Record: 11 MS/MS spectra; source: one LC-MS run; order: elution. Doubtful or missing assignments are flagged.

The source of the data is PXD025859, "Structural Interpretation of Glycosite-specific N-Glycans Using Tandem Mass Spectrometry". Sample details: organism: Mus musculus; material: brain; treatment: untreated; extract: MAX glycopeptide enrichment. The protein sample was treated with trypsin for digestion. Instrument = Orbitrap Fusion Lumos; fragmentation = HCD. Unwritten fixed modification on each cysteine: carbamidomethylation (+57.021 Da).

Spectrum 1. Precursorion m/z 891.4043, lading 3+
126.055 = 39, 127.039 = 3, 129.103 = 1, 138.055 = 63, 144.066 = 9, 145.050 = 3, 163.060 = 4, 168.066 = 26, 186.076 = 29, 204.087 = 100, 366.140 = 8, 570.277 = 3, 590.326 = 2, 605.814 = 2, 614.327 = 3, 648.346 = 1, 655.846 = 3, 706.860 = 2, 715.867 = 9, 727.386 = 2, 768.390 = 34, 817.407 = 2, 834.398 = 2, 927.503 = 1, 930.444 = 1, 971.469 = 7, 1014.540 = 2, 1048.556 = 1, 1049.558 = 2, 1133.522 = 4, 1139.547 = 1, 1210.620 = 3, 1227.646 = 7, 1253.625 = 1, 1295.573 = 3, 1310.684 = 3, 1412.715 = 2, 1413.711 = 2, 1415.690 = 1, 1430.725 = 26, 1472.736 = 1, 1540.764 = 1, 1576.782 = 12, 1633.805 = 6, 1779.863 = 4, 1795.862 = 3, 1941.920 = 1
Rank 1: VNSSLHSQISR carrying about 1445 Da of N-glycan of unsettled composition
Conf.: 90%
Matched peaks: 590.326 [y5] | 727.386 [y6] | 927.503 [y8] | 1014.540 [y9] | 138.055 [HexNAc fragment oxonium] | 144.066 [HexNAc fragment oxonium] | 168.066 [HexNAc-2H2O oxonium] | 186.076 [HexNAc-H2O oxonium] | 204.087 [HexNAc oxonium] | 366.140 [HexHexNAc oxonium] | 614.327 [Y0²⁺] | 715.867 [Y1²⁺] | 817.407 [Y2²⁺] | 1227.646 [Y0] | 1430.725 [Y1] | 1576.782 [Y1+Fuc] | 1633.805 [Y2] | 1779.863 [Y2+Fuc] | 1795.862 [Y3]

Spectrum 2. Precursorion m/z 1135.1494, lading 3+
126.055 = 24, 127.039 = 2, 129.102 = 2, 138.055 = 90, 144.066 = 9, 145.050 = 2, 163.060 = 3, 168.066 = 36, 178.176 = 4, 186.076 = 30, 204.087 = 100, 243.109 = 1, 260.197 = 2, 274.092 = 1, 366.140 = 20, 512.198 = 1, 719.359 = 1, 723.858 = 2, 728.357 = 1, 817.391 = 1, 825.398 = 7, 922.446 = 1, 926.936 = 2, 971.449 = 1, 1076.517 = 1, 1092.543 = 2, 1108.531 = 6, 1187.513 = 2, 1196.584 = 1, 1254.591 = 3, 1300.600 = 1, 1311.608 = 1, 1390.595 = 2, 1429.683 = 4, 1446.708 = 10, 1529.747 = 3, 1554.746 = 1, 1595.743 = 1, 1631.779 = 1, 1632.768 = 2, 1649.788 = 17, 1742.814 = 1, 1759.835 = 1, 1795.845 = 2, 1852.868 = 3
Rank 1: NQKDEINETDLK, glycosylated (about 1956 Da of glycan, composition uncertain), taking the precursor as the M+1 isotope peak
Conf.: 90%
Matched peaks: 260.197 [y2] | 719.359 [y6] | 1076.517 [y9] | 243.109 [b2] | 728.357 [b6] | 971.449 [b8] | 1187.513 [b10] | 1300.600 [b11] | 129.102 [y1-H2O] | 138.055 [HexNAc fragment oxonium] | 144.066 [HexNAc fragment oxonium] | 168.066 [HexNAc-2H2O oxonium] | 186.076 [HexNAc-H2O oxonium] | 204.087 [HexNAc oxonium] | 366.140 [HexHexNAc oxonium] | 512.198 [HexHexNAcFuc oxonium] | 723.858 [Y0²⁺] | 825.398 [Y1²⁺] | 926.936 [Y2²⁺] | 1446.708 [Y0] | 1649.788 [Y1] | 1795.845 [Y1+Fuc] | 1852.868 [Y2]

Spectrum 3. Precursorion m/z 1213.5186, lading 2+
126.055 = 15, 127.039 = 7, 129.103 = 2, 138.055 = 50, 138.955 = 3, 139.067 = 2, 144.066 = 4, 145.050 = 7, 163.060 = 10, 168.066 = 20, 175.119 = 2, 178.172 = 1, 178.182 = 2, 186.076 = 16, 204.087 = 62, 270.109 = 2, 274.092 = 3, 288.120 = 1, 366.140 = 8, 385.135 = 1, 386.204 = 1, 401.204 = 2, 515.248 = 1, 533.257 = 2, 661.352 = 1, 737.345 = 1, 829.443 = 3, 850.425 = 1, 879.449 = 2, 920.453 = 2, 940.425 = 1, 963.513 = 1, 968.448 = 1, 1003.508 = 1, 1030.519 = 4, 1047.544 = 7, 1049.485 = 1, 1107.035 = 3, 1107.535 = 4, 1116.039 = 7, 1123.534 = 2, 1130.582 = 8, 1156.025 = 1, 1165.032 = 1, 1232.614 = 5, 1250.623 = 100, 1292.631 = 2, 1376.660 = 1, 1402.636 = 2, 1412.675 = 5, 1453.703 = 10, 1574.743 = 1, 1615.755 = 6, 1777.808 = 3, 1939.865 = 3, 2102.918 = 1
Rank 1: GTEILGN[Glycan:HexNAc2Hex6]STR
Conf.: 90%
Bond coverage: 3 of 9; Order not fixed by the main ion series: G1-E3, L5-T9
Matched peaks: 175.119 [y1] | 288.120 [b3] | 401.204 [b4] | 270.109 [b3-H2O] | 138.055 [HexNAc fragment oxonium] | 144.066 [HexNAc fragment oxonium] | 168.066 [HexNAc-2H2O oxonium] | 186.076 [HexNAc-H2O oxonium] | 204.087 [HexNAc oxonium] | 366.140 [HexHexNAc oxonium] | 1047.544 [Y0] | 1250.623 [Y1] | 1453.703 [Y2] | 1615.755 [Y3] | 1777.808 [Y4] | 1939.865 [Y5]

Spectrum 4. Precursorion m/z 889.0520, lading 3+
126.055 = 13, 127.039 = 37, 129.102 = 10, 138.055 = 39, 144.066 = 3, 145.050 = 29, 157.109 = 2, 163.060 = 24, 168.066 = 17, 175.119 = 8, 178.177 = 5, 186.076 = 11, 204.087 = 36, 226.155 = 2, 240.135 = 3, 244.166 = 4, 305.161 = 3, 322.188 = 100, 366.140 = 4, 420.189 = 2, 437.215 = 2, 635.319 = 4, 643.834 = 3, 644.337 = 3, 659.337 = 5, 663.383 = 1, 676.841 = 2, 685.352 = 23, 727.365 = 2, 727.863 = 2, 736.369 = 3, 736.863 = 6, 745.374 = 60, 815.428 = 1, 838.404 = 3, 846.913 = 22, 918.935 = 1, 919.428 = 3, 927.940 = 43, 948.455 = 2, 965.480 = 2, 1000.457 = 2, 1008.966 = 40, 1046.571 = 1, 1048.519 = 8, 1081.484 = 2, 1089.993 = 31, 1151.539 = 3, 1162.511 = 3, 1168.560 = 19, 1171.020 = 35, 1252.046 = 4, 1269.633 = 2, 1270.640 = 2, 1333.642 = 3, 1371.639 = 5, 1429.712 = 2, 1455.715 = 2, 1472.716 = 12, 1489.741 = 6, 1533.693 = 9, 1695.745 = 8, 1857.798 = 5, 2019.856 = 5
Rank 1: RN[Glycan:HexNAc2Hex6]ESHLIDFR
Conf.: 90%
Bond coverage: 4 of 9; Order not fixed by the main ion series: R1-H5
Matched peaks: 175.119 [y1] | 322.188 [y2] | 437.215 [y3] | 663.383 [y5] | 965.480 [b8] | 157.109 [y1-H2O] | 305.161 [y2-NH3] | 420.189 [y3-NH3] | 948.455 [b8-NH3] | 138.055 [HexNAc fragment oxonium] | 144.066 [HexNAc fragment oxonium] | 168.066 [HexNAc-2H2O oxonium] | 186.076 [HexNAc-H2O oxonium] | 204.087 [HexNAc oxonium] | 366.140 [HexHexNAc oxonium] | 643.834 [Y0²⁺] | 745.374 [Y1²⁺] | 846.913 [Y2²⁺] | 927.940 [Y3²⁺] | 1008.966 [Y4²⁺] | 1089.993 [Y5²⁺] | 1489.741 [Y1] | 644.337 [Y0²⁺+i]

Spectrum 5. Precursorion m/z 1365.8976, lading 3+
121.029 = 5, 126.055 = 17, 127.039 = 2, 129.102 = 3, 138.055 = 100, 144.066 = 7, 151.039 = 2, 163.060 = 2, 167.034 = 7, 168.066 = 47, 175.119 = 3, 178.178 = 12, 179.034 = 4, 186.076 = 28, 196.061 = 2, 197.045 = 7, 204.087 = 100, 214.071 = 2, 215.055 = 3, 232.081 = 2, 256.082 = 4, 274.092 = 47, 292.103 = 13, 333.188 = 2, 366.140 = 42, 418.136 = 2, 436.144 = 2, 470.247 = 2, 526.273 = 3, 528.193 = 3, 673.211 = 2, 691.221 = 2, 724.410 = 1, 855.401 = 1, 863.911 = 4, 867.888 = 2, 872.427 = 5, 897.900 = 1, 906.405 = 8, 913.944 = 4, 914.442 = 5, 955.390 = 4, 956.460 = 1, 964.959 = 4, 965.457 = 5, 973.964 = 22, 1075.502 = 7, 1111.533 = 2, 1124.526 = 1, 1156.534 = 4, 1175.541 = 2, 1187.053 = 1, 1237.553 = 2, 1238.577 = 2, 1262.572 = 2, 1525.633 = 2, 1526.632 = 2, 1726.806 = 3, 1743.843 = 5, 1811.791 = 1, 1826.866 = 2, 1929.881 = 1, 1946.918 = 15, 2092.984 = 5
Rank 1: VLTNQESPYQN[Glycan:HexNAc4Hex5Fuc1NeuAc2]HTGR at M+1
Conf.: 90%
Bond coverage: 3 of 14; Order not fixed by the main ion series: V1-N11, T13-G14
Matched peaks: 175.119 [y1] | 333.188 [y3] | 470.247 [y4] | 138.055 [HexNAc fragment oxonium] | 144.066 [HexNAc fragment oxonium] | 168.066 [HexNAc-2H2O oxonium] | 186.076 [HexNAc-H2O oxonium] | 204.087 [HexNAc oxonium] | 274.092 [NeuAc-H2O oxonium] | 292.103 [NeuAc oxonium] | 366.140 [HexHexNAc oxonium] | 528.193 [Hex2HexNAc oxonium] | 872.427 [Y0²⁺] | 973.964 [Y1²⁺] | 1075.502 [Y2²⁺] | 1156.534 [Y3²⁺] | 1237.553 [Y4²⁺] | 1743.843 [Y0] | 1946.918 [Y1] | 2092.984 [Y1+Fuc]

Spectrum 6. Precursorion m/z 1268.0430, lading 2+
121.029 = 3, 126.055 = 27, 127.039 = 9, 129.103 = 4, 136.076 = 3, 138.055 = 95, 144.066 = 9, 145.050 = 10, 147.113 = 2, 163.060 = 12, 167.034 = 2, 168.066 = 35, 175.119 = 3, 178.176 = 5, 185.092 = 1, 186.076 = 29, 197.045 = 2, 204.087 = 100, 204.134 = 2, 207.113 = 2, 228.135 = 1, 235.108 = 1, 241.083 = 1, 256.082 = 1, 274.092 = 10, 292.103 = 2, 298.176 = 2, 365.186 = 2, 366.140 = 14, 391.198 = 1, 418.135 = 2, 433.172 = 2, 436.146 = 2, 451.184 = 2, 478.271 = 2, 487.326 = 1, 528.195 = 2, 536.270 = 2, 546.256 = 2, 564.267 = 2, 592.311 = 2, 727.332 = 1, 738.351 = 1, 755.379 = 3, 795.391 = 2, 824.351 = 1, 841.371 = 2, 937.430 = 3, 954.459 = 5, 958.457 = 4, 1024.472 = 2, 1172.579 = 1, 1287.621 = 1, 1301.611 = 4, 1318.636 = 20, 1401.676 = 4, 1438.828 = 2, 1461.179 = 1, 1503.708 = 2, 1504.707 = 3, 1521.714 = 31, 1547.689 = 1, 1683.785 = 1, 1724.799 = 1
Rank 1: YADTIYNISMK, glycosylated (about 1216 Da of glycan, composition uncertain)
Conf.: 90%
Matched peaks: 147.113 [y1] | 365.186 [y3] | 478.271 [y4] | 592.311 [y5] | 755.379 [y6] | 235.108 [b2] | 451.184 [b4] | 564.267 [b5] | 727.332 [b6] | 841.371 [b7] | 954.459 [b8] | 129.103 [y1-H2O] | 738.351 [y6-NH3] | 433.172 [b4-H2O] | 546.256 [b5-H2O] | 824.351 [b7-NH3] | 937.430 [b8-NH3] | 1024.472 [b9-NH3] | 207.113 [a2] | 536.270 [a5] | 138.055 [HexNAc fragment oxonium] | 144.066 [HexNAc fragment oxonium] | 168.066 [HexNAc-2H2O oxonium] | 186.076 [HexNAc-H2O oxonium] | 204.087 [HexNAc oxonium] | 366.140 [HexHexNAc oxonium] | 528.195 [Hex2HexNAc oxonium] | 1318.636 [Y0] | 1521.714 [Y1] | 1724.799 [Y2] | 228.135 [int NI] | 391.198 [int IYN] | 136.076 [imm Y]

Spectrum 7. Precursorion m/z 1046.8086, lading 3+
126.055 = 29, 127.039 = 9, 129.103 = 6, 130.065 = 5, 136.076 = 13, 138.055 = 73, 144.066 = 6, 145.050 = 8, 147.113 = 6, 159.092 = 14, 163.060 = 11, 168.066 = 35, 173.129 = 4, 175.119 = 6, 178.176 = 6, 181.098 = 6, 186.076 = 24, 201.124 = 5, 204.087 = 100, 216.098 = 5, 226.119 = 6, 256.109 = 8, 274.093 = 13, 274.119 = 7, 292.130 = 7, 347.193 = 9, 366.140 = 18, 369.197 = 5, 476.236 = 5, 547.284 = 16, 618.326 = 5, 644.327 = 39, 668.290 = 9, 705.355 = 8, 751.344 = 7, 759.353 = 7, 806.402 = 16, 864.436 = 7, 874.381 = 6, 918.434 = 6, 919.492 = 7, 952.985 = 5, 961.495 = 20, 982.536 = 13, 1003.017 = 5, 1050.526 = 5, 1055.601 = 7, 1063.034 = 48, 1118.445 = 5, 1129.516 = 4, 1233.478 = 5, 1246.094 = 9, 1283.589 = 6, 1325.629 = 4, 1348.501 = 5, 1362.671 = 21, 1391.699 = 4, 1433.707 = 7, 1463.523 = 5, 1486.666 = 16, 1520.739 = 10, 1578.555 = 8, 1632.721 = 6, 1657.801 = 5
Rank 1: unidentified

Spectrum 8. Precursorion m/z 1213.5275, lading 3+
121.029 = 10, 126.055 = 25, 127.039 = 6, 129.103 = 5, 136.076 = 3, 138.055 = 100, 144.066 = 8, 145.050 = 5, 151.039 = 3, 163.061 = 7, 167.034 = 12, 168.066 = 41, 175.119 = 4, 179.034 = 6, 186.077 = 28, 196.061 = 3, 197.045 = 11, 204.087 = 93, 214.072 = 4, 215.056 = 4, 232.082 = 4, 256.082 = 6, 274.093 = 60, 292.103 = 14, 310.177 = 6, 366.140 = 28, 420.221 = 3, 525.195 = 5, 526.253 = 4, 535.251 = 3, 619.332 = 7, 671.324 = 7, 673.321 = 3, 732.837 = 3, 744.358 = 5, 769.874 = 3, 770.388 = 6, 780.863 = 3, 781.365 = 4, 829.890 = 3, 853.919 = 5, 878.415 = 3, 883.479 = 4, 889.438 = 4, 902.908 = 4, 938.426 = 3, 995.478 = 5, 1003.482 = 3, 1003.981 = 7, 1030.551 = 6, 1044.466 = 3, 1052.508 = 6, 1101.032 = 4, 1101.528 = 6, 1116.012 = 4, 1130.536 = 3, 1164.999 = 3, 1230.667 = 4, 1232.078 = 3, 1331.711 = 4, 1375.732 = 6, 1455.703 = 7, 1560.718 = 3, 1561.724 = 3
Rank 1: NTDGTYNYTSLFLVNSSAHR, glycosylated (about 1379 Da of glycan, composition uncertain)
Conf.: 90%
Matched peaks: 175.119 [y1] | 671.324 [y6] | 770.388 [y7] | 883.479 [y8] | 1030.551 [y9] | 1230.667 [y11] | 1331.711 [y12] | 138.055 [HexNAc fragment oxonium] | 144.066 [HexNAc fragment oxonium] | 168.066 [HexNAc-2H2O oxonium] | 186.077 [HexNAc-H2O oxonium] | 204.087 [HexNAc oxonium] | 366.140 [HexHexNAc oxonium] | 1130.536 [Y0²⁺] | 1232.078 [Y1²⁺] | 136.076 [imm Y]

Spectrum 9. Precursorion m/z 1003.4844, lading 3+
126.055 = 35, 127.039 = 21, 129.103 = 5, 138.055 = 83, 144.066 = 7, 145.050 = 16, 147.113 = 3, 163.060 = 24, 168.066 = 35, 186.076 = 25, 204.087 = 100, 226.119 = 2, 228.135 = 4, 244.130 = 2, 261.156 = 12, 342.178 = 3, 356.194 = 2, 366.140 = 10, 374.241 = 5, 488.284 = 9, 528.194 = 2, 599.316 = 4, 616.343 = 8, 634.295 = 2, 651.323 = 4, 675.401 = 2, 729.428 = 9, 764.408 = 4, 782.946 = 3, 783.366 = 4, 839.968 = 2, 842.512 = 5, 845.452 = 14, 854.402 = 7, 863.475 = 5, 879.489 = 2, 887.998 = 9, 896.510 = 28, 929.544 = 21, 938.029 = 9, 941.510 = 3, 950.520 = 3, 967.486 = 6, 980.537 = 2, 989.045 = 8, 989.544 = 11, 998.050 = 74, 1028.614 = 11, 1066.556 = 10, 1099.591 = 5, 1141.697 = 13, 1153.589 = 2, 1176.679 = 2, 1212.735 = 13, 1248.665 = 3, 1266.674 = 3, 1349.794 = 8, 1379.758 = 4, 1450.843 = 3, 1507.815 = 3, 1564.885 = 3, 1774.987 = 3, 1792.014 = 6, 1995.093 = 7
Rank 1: IN[Glycan:HexNAc2Hex5]NTHALVSLLQNLNK
Conf.: 90%
Bond coverage: 15 of 15; Order not fixed by the main ion series: none
Matched peaks: 147.113 [y1] | 261.156 [y2] | 374.241 [y3] | 488.284 [y4] | 616.343 [y5] | 729.428 [y6] | 842.512 [y7] | 929.544 [y8] | 1028.614 [y9] | 1141.697 [y10] | 1212.735 [y11] | 1349.794 [y12] | 675.401 [y12²⁺] | 1450.843 [y13] | 1564.885 [y14] | 782.946 [y14²⁺] | 839.968 [y15²⁺] | 228.135 [b2] | 342.178 [b3] | 651.323 [b6] | 764.408 [b7] | 863.475 [b8] | 1176.679 [b11] | 129.103 [y1-H2O] | 244.130 [y2-NH3] | 599.316 [y5-NH3] | 634.295 [b6-NH3] | 138.055 [HexNAc fragment oxonium] | 144.066 [HexNAc fragment oxonium] | 168.066 [HexNAc-2H2O oxonium] | 186.076 [HexNAc-H2O oxonium] | 204.087 [HexNAc oxonium] | 366.140 [HexHexNAc oxonium] | 528.194 [Hex2HexNAc oxonium] | 896.510 [Y0²⁺] | 998.050 [Y1²⁺] | 1099.591 [Y2²⁺] | 1792.014 [Y0] | 1995.093 [Y1] | 356.194 [int LQN]

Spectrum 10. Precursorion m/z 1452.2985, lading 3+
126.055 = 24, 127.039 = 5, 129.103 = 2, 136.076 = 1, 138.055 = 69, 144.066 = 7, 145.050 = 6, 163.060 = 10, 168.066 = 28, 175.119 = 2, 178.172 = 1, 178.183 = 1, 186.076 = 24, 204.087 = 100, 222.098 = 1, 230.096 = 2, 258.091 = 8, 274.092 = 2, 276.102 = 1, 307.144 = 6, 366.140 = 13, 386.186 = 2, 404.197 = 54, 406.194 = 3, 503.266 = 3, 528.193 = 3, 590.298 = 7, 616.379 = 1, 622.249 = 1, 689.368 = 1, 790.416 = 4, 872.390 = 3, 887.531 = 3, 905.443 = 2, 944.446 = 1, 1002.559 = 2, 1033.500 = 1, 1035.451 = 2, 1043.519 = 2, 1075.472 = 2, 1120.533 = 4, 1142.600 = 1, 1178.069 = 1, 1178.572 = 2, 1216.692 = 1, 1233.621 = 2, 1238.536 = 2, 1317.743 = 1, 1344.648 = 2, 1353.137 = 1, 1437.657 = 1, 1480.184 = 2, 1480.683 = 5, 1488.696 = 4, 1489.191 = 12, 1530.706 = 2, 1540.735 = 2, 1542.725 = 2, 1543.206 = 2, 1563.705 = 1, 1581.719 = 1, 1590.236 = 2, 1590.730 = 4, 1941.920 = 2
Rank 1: NGTSFDIHYGSGSLSGYLSQDTVSVPCK with an N-glycan of about 1379 Da, composition not settled
Conf.: 90%
Matched peaks: 307.144 [y2] | 404.197 [y3] | 503.266 [y4] | 590.298 [y5] | 689.368 [y6] | 790.416 [y7] | 905.443 [y8] | 1033.500 [y9] | 1120.533 [y10] | 1233.621 [y11] | 1540.735 [y14] | 1941.920 [y19] | 1178.069 [y22²⁺] | 622.249 [b6] | 872.390 [b8] | 1035.451 [b9] | 129.103 [y1-H2O] | 386.186 [y3-H2O] | 138.055 [HexNAc fragment oxonium] | 144.066 [HexNAc fragment oxonium] | 168.066 [HexNAc-2H2O oxonium] | 186.076 [HexNAc-H2O oxonium] | 204.087 [HexNAc oxonium] | 366.140 [HexHexNAc oxonium] | 528.193 [Hex2HexNAc oxonium] | 1488.696 [Y0²⁺] | 1590.236 [Y1²⁺] | 230.096 [int PC-CO] | 258.091 [int PC] | 136.076 [imm Y] | 1178.572 [y22²⁺+i] | 1489.191 [Y0²⁺+i] | 1590.730 [Y1²⁺+i]

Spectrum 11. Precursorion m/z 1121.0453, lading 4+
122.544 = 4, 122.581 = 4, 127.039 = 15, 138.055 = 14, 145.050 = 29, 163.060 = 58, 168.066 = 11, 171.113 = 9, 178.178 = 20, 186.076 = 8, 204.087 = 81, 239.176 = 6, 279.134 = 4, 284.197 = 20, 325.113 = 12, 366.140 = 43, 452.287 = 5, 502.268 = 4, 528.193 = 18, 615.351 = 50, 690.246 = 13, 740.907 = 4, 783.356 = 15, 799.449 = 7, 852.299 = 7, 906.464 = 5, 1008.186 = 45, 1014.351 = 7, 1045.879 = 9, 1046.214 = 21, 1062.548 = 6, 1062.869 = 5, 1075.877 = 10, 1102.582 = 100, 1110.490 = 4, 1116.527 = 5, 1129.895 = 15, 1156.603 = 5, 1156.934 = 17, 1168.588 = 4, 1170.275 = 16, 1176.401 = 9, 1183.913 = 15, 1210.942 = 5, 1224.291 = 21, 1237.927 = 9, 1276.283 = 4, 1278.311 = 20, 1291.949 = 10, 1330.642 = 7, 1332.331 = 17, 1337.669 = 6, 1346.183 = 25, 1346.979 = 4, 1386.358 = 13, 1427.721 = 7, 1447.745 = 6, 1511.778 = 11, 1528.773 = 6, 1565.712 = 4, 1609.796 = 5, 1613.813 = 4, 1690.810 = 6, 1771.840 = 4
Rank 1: unassigned